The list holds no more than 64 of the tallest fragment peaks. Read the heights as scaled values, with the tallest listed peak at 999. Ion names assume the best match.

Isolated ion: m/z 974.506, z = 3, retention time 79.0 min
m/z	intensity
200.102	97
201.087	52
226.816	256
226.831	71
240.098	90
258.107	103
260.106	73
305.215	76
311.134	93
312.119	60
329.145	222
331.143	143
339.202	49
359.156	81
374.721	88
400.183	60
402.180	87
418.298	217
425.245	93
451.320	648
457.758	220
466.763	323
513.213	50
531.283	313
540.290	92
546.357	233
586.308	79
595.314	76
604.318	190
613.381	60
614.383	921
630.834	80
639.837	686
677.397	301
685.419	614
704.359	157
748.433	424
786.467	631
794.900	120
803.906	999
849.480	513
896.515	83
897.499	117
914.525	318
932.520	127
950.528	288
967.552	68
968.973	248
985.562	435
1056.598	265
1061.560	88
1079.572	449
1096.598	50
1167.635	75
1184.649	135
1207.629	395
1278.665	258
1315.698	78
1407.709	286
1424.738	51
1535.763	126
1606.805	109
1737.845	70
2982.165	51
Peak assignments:
ion	m/z
y1	451.32
y2	614.38
y3	685.42
y4	786.47
y5	914.53
y6	985.56
y7	1056.60
y8	1184.65
y9	1315.70
b1	418.30
b2	546.36
b3	677.40
b4	748.43
b5	849.48
b6	950.53
b7	1079.57
b8	1207.63
b9	1278.67
b10	1407.71
b11	1535.76
b12	1606.81
b13	1737.85
y5-H2O	896.52
y5-NH3	897.50
y6-H2O	967.55
y8-NH3	1167.64
b6-H2O	932.52
b7-H2O	1061.56
QA internal	200.10
AE internal	201.09
EQ-H2O internal	240.10
EQ internal	258.11
QM internal	260.11
EQA-H2O internal	311.13
EQA internal	329.15
QMA internal	331.14
TEQ internal	359.16
AEQA internal	400.18
AMQA internal	402.18
intact tag	305.22
Assignment: [TMTpro]-IQMATTEQAEQAMQAAQTAYK[TMTpro]
Probability: 99%
PTMs: a TMTpro tag on the N-terminus and a TMTpro tag on K21
Monoisotopic mass: 2920.4920 Da
Explained intensity: 68%
Cleavages seen: 20 of 20
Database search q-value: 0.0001
Measured neutral mass: 2920.496 Da
Order not shown by the fragments: none

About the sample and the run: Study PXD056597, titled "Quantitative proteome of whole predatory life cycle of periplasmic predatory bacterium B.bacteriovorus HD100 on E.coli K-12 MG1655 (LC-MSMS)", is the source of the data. The sample under study is from Bdellovibrio bacteriovorus HD100. Conditions of this sample: strain: HD100 and K-12 MG1655; material: cell pellet; genotype: wild type; medium: Ca/HEPES buffer. Digested with trypsin. Acquisition instrument: Orbitrap Fusion Lumos.